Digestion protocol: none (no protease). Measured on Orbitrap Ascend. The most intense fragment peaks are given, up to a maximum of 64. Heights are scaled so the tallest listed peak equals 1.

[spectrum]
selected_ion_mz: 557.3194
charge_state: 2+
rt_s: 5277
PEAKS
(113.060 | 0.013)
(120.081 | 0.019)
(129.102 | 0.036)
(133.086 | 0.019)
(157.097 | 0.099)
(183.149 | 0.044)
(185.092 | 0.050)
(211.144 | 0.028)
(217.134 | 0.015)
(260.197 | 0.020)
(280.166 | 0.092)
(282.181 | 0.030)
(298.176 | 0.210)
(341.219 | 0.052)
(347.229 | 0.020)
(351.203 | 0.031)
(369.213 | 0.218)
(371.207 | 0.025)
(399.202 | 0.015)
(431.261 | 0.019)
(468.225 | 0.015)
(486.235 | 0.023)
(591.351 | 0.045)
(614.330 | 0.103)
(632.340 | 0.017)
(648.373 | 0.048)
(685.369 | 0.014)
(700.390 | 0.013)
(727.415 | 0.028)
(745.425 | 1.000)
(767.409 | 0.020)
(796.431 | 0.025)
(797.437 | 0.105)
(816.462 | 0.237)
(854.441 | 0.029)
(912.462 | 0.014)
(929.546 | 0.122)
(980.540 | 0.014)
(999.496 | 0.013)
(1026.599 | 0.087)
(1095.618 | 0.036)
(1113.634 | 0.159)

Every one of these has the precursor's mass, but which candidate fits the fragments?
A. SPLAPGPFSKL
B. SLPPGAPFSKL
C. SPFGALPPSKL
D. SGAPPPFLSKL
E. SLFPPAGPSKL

SPLAPGPFSKL, choice A. For the b and y ions, the match counts are 13 for A, 8 for B, 7 for C, 5 for D and 5 for E.

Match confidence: 0.99
Fragment annotation: 120.08: imm F; 157.10: a2; 183.15: int(PL-CO); 185.09: b2; 211.14: int(PL); 260.20: y2; 280.17: b3-H2O; 282.18: int(PLA); 298.18: b3; 341.22: a4; 347.23: y3; 351.20: b4-H2O; 369.21: b4; 399.20: int(PGPF); 486.24: int(PGPFS); 591.35: y5; 614.33: int(PGPFSK); 648.37: y6; 727.42: y7-H2O; 745.43: y7; 767.41: b8; 816.46: y8; 854.44: b9; 929.55: y9; 1026.60: y10; 1113.63: prec